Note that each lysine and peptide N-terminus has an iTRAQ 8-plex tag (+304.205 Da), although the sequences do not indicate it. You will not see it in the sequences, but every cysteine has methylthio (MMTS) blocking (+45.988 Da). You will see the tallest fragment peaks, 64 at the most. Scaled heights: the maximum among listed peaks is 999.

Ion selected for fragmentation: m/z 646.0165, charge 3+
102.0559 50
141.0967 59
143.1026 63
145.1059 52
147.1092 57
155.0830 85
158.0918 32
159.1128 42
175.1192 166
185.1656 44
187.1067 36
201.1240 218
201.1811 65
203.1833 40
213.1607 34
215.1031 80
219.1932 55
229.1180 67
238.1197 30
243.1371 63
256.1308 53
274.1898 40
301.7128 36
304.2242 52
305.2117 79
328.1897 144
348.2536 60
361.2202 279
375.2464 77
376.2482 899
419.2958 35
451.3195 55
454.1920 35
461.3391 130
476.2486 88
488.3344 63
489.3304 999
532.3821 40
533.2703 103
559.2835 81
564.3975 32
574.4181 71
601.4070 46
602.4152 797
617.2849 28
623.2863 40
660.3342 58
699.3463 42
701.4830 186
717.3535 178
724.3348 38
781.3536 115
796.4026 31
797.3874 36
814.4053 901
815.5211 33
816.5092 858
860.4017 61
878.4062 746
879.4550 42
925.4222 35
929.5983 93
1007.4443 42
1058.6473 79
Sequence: AILVDLEPGTM[Oxidation]DSVR
Probability: 99%
Could also be: none
Chemical formula: C76[13C]7H142N21[15N]O28S; Calculated monoisotopic mass: 1935.0290 Da; Error: -0.7 ppm; Explained intensity: 86%; Bonds covered: 14 of 14; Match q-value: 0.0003
Peak labels:
102.0559  Imm-E
155.0830  PG internal
158.0918  y1-NH3
159.1128  SV-CO internal
175.1192  y1
185.1656  LV-CO internal
187.1067  SV internal
201.1240  DL-CO internal
213.1607  LV internal
215.1031  VD internal
229.1180  DL internal
238.1197  PGT-H2O internal
256.1308  PGT internal
274.1898  y2
305.2117  cleaved tag
328.1897  LVD internal
348.2536  a1
361.2202  y3
376.2482  b1
461.3391  a2
476.2486  y4
489.3304  b2
559.2835  y5-CH4SO
574.4181  a3
602.4152  b3
623.2863  y5
660.3342  y6-CH4SO
701.4830  b4
717.3535  y7-CH4SO
724.3348  y6
781.3536  y7
814.4053  y8-CH4SO
816.5092  b5
860.4017  y8-H2O
878.4062  y8
929.5983  b6
1007.4443  y9
1058.6473  b7

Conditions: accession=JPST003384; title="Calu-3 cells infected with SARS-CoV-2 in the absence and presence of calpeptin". Sampled organism(s): Homo sapiens. Sample conditions: strain: Calu-3; material: cells. Protease: trypsin. Source instrument: TripleTOF 5600.